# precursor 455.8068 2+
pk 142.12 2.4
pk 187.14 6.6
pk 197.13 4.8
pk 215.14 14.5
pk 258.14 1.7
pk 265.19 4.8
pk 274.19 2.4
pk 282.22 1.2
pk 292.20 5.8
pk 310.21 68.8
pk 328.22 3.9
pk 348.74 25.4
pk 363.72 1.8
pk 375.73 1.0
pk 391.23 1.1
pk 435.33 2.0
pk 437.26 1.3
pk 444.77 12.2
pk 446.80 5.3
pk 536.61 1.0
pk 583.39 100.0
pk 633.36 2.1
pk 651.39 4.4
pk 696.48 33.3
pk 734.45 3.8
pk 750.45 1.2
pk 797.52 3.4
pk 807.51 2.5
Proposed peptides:
1. ITIPLVVR [0.98]
PTMs: none
Molecular formula: C43H79N11O10
Mass error: -2.3 ppm
Share of listed intensity explained: 86%
Bonds covered: 4 of 7
Observed mass: 909.599 Da
Stretches of unproven order: P4-V6, V7-R8
Assignments: 274.19 -> y(2); 583.39 -> y(5); 292.20 -> y(5)++; 696.48 -> y(6); 348.74 -> y(6)++; 797.52 -> y(7); 215.14 -> b(2); 328.22 -> b(3); 197.13 -> b(2)-H2O; 310.21 -> b(3)-H2O; 187.14 -> a(2); 446.80 -> parent-H2O++

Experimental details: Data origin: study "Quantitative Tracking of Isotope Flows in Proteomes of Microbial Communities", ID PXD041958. The study develops a proteomic stable isotope probing method that identifies and quantifies 15N incorporation into thousands of proteins from microbial community samples. It was validated with acid mine drainage biofilm standards of known 15N enrichment and then used to follow 15N flow from established into regrowing biofilms over time. These runs are repeat injections of one dynamic SIP sample at the first time point. Digested with trypsin. MS instrument: LTQ Orbitrap Velos | fragmentation: CID.